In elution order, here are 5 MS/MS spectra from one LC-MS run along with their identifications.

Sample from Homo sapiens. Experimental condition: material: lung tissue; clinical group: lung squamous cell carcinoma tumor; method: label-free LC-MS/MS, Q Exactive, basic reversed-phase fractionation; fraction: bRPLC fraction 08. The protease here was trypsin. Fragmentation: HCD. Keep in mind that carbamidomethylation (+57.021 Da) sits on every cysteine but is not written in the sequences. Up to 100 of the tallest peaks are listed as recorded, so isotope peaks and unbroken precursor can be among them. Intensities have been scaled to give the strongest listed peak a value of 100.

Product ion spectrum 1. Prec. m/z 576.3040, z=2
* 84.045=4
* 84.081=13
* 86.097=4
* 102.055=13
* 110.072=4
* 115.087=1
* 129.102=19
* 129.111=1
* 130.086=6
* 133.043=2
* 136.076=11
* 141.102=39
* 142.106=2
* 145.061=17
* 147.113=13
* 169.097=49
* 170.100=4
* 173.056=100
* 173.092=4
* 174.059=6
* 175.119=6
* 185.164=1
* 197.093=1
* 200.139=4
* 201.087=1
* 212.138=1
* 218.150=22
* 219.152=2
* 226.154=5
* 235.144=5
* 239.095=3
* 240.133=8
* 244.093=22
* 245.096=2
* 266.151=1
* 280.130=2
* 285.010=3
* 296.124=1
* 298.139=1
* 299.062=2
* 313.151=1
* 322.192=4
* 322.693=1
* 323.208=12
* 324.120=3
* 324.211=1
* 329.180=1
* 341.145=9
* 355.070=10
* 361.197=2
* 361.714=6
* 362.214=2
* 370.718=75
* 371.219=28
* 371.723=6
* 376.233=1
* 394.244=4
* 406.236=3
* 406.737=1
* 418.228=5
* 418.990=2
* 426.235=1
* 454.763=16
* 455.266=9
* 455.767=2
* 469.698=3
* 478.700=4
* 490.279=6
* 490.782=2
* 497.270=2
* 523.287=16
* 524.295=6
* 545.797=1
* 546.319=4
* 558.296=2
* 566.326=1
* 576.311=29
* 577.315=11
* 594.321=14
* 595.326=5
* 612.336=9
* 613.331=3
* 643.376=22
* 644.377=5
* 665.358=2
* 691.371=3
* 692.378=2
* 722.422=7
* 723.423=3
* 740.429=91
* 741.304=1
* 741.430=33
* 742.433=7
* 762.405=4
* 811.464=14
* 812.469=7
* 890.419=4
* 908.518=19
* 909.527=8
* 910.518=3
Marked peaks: 147.113 y1 +K; 218.150 y2 +A; 418.228 y4 +AE; 546.319 y5 +K; 643.376 y6 +P; 322.192 y6++; 740.429 y7 +P; 370.718 y7++; 811.464 y8 +A; 406.236 y8++; 908.518 y9 +P; 454.763 y9++; 490.279 y10++ +A; 173.056 b1 +[Carbamyl]-E; 244.093 b2 +A; 341.145 b3 +P; 129.102 y1-H2O; 130.086 y1-NH3; 200.139 y2-H2O; 329.180 y3-H2O; 722.422 y7-H2O; 361.714 y7-H2O++; 145.061 a1; 313.151 a3; 141.102 int(AP-CO); 169.097 int(AP); 173.092 int(AE-CO); 201.087 int(AE); 226.154 int(PK); 240.133 int(APA); 266.151 int(PAP); 323.208 int(PPK); 394.244 int(APPK); 426.235 int(PKAE); 497.270 int(PKAEA); 523.287 int(PPKAE); 594.321 int(PPKAEA); 84.045 immonium E-H2O; 84.081 immonium K-NH3; 102.055 immonium E; 142.106 int(AP-CO) isotope; 170.100 int(AP) isotope; 174.059 b1 isotope; 219.152 y2 isotope; 245.096 b2 isotope; 322.693 y6++ isotope; 324.211 int(PPK) isotope; 362.214 y7-H2O++ isotope; 371.219 y7++ isotope; 371.723 y7++ 2nd isotope; 406.737 y8++ isotope; 455.266 y9++ isotope; 455.767 y9++ 2nd isotope; 490.782 y10++ isotope; 524.295 int(PPKAE) isotope; 595.326 int(PPKAEA) isotope; 644.377 y6 isotope; 723.423 y7-H2O isotope; 741.430 y7 isotope; 742.433 y7 2nd isotope; 812.469 y8 isotope; 909.527 y9 isotope
Best match: [Carbamyl]-EAPAPPKAEAK - near certain

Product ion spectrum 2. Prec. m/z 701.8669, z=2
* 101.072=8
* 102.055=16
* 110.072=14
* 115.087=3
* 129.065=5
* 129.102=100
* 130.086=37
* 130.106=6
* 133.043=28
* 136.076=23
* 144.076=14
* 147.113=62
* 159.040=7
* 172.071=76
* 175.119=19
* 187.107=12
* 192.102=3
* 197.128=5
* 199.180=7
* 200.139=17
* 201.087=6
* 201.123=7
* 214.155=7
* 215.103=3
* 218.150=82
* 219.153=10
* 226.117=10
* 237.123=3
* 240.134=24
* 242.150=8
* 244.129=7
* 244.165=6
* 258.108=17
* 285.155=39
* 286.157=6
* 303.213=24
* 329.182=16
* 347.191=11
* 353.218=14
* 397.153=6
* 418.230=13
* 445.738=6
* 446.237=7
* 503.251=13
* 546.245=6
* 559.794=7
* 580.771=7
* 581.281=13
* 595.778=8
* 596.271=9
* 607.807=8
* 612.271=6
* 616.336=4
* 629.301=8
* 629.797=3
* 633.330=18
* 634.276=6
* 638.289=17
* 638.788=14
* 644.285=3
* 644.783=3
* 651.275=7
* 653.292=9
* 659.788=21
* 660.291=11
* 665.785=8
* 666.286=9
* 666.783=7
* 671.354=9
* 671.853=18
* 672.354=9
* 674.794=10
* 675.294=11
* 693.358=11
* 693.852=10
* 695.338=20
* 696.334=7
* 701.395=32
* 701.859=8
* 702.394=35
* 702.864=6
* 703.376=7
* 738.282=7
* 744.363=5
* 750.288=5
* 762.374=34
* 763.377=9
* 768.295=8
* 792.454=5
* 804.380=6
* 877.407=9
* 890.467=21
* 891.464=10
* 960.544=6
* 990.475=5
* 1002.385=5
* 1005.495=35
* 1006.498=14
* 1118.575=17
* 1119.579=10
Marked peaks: 147.113 y1 +K; 303.213 y2 +R; 633.330 y5 +TND; 762.374 y6 +E; 890.467 y7 +K; 445.738 y7++; 1005.495 y8 +D; 503.251 y8++; 1118.575 y9 +I; 559.794 y9++; 616.336 y10++ +L; 172.071 b1 +[Carbamyl]-Q; 285.155 b2 +L; 129.102 y1-H2O; 130.086 y1-NH3; 744.363 y6-H2O; 144.076 a1; 693.358 prec-NH3++; 101.072 immonium Q; 102.055 immonium E; 130.106 y1-H2O isotope; 286.157 b2 isotope; 763.377 y6 isotope; 891.464 y7 isotope; 1006.498 y8 isotope; 1119.579 y9 isotope
Best match: [Carbamyl]-QLIDKETNDRK - near certain

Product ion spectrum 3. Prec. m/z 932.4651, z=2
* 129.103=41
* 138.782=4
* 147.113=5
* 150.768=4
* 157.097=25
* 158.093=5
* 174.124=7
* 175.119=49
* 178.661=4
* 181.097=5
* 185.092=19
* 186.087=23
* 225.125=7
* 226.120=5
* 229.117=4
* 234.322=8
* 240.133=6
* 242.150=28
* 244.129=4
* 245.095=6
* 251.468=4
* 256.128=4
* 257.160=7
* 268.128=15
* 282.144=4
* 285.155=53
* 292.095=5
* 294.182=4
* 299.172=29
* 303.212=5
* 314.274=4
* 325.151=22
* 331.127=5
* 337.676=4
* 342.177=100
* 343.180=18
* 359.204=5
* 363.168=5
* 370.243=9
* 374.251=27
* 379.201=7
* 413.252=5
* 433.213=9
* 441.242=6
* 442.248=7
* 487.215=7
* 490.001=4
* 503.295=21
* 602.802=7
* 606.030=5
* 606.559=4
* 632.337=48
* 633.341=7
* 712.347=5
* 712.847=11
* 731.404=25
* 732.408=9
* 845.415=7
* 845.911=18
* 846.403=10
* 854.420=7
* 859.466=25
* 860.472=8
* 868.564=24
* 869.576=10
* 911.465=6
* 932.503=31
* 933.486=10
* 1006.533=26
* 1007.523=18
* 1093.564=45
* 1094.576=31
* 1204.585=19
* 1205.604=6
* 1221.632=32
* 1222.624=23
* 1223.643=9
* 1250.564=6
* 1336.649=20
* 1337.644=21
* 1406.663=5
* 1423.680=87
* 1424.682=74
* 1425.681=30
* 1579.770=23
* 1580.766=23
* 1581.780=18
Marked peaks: 175.119 y1 +R; 303.212 y2 +K; 374.251 y3 +A; 503.295 y4 +E; 632.337 y5 +E; 731.404 y6 +V; 859.466 y7 +Q; 1006.533 y8 +F; 1093.564 y9 +S; 1221.632 y10 +Q; 1336.649 y11 +D; 1423.680 y12 +S; 712.347 y12++; 1579.770 y14 +GV; 854.420 y15++ +Q; 157.097 b1 +[Carbamyl]-L; 285.155 b2 +Q; 342.177 b3 +G; 441.242 b4 +V; 845.415 b15++; 158.093 y1-NH3; 1204.585 y10-NH3; 602.802 y10-NH3++; 1406.663 y12-NH3; 845.911 y15-NH3++; 268.128 b2-NH3; 325.151 b3-NH3; 129.103 a1; 257.160 a2; 413.252 a4; 186.087 int(QG); 226.120 int(GVS-H2O); 229.117 int(VE); 244.129 int(GVS); 331.127 int(SDQ); 363.168 int(QSF); 343.180 b3 isotope; 633.341 y5 isotope; 732.408 y6 isotope; 860.472 y7 isotope; 1094.576 y9 isotope; 1337.644 y11 isotope; 1424.682 y12 isotope; 1425.681 y12 2nd isotope; 1580.766 y14 isotope; 1581.780 y14 2nd isotope
Best match: [Carbamyl]-LQGVSDQSFQVEEAKR - near certain

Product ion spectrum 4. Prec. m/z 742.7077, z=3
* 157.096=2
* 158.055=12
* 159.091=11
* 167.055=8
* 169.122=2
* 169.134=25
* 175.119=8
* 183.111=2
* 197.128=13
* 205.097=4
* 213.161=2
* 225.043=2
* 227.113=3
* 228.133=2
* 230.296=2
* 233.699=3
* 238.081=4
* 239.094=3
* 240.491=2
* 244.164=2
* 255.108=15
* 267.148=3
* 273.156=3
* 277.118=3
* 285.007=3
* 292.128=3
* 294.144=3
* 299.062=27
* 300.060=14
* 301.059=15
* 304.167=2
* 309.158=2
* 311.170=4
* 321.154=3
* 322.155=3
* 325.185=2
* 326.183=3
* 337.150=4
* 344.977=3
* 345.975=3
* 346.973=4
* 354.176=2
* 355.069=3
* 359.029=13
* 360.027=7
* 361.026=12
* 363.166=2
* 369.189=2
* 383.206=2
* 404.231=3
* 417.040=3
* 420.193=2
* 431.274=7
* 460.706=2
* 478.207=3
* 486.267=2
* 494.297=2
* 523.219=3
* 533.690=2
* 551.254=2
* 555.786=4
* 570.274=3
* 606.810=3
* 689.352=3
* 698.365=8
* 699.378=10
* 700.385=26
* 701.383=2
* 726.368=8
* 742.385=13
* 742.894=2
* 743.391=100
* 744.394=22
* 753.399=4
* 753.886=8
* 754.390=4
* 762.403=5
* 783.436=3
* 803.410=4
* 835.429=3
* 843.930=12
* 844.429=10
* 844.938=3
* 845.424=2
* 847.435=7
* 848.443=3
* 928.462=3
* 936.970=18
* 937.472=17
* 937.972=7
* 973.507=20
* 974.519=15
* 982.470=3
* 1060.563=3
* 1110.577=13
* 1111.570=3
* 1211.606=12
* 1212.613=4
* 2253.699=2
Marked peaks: 431.274 y3 +QRK; 689.352 y5 +EE; 803.410 y6 +N; 973.507 y8 +GL; 1110.577 y9 +H; 555.786 y9++; 1211.606 y10 +T; 698.365 y12++ +AL; 762.403 y13++ +Q; 843.930 y14++ +Y; 936.970 y15++ +W; 158.055 b1 +[Carbamyl]-N; 255.108 b2 +P; 354.176 b3 +V; 753.399 y13-H2O++; 753.886 y13-NH3++; 835.429 y14-NH3++; 928.462 y15-NH3++; 238.081 b2-NH3; 337.150 b3-NH3; 227.113 a2; 326.183 a3; 363.166 int(YQA); 383.206 int(PVW); 478.207 int(WYQ); 159.091 immonium W; 754.390 y13-NH3++ isotope; 844.429 y14++ isotope; 844.938 y14++ 2nd isotope; 937.472 y15++ isotope; 937.972 y15++ 2nd isotope; 974.519 y8 isotope; 1111.570 y9 isotope; 1212.613 y10 isotope
Best match: [Carbamyl]-NPVWYQALTHGLNEEQRK - near certain

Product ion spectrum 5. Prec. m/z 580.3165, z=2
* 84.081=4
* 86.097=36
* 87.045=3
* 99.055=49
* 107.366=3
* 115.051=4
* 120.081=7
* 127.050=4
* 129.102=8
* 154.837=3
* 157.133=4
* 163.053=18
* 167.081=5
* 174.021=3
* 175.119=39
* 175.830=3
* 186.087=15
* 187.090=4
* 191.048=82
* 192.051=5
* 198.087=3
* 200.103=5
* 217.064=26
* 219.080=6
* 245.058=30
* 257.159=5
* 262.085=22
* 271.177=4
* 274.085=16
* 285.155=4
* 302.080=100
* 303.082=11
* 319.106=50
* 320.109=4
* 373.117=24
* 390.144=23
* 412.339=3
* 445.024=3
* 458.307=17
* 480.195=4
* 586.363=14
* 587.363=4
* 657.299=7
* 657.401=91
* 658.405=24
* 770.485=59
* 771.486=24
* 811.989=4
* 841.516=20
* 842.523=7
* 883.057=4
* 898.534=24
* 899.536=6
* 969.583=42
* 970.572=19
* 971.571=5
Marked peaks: 175.119 y1 +R; 458.307 y4 +GLI; 586.363 y5 +Q; 657.401 y6 +A; 770.485 y7 +I; 841.516 y8 +A; 898.534 y9 +G; 969.583 y10 +A; 191.048 b1 +[Carbamyl]-M[Oxidation]; 262.085 b2 +A; 319.106 b3 +G; 390.144 b4 +A; 271.177 y2-NH3; 198.087 b2-CH4SO; 163.053 a1; 186.087 int(QG); 200.103 int(AQ); 86.097 immonium L/I; 187.090 int(QG) isotope; 192.051 b1 isotope; 320.109 b3 isotope; 587.363 y5 isotope; 658.405 y6 isotope; 771.486 y7 isotope; 842.523 y8 isotope; 899.536 y9 isotope
Best match: [Carbamyl]-M[Oxidation]AGAIAQGLIR - near certain